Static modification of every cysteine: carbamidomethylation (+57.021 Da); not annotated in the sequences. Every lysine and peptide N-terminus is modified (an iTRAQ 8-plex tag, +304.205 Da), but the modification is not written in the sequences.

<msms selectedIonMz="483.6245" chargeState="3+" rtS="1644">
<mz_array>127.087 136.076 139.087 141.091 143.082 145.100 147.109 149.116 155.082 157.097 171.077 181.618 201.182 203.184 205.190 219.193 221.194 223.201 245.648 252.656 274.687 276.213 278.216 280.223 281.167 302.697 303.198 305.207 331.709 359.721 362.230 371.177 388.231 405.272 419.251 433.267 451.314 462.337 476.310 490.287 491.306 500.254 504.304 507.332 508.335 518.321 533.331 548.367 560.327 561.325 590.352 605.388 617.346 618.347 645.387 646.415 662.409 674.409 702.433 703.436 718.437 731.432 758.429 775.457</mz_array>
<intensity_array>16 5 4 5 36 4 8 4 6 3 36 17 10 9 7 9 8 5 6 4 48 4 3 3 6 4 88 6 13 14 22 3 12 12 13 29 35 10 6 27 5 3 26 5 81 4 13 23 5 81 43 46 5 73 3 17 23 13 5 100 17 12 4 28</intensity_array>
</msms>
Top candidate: QAGLTLQTLLS (tentative); or QAGLTQLTLLS (doubtful)
Precursor neutral mass: 1447.852 Da
Fragment annotation (top candidate): tag ion 305.207, a1 405.272, b1 433.267, a2 476.310, b2 504.304, a3 533.331, b3 561.325, a4 646.415, b4 674.409, b5-17 758.429, b5 775.457

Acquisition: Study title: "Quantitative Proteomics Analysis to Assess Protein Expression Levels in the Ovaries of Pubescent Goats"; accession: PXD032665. The sample is from Capra hircus. Sample conditions: strain: Anhui white goat; material: ovary; itraq mix: prepubertal and pubertal ovaries. Proteolysis was carried out with trypsin. Which instrument? Q Exactive HF.